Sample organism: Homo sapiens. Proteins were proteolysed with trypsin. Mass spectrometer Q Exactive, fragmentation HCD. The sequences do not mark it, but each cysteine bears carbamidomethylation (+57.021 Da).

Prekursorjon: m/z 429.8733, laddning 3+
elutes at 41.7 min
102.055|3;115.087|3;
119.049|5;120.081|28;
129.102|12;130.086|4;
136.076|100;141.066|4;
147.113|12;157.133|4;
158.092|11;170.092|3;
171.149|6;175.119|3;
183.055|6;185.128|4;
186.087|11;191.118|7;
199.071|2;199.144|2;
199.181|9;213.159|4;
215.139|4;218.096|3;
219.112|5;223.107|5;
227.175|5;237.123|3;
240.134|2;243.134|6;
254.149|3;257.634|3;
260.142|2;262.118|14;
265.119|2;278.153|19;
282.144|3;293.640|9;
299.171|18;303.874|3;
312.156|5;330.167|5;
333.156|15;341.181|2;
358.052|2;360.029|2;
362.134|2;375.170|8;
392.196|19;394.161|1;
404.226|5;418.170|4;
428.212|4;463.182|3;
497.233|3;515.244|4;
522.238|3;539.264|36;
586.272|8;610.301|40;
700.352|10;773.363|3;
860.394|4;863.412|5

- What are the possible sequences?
  NALESYAFNMK
Probability correct: 0.99
Next best: none close

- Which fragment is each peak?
  136.076  Y immonium
610.301  y5
539.264  y4
120.081  F immonium
392.196  y3
278.153  y2
299.171  b3
333.156  internal AFN
262.118  internal FN
129.102  y1-H2O
147.113  y1
158.092  a2
186.087  b2
375.170  y3-NH3
191.118  internal AF-CO
243.134  internal LE
330.167  internal LES
312.156  internal LES-H2O
219.112  internal AF
428.212  b4
215.139  internal LE-CO
860.394  y7
515.244  b5
130.086  y1-NH3
157.133  internal AL-CO
185.128  internal AL
773.363  y6
282.144  b3-NH3
102.055  E immonium
497.233  b5-H2O
522.238  y4-NH3
260.142  y2-H2O

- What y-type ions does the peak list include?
  y1, y2, y3, y4, y5, y6 and y7.

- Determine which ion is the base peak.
  The peak at m/z 136.076 is the ion Y immonium, which here means the immonium ion of tyrosine.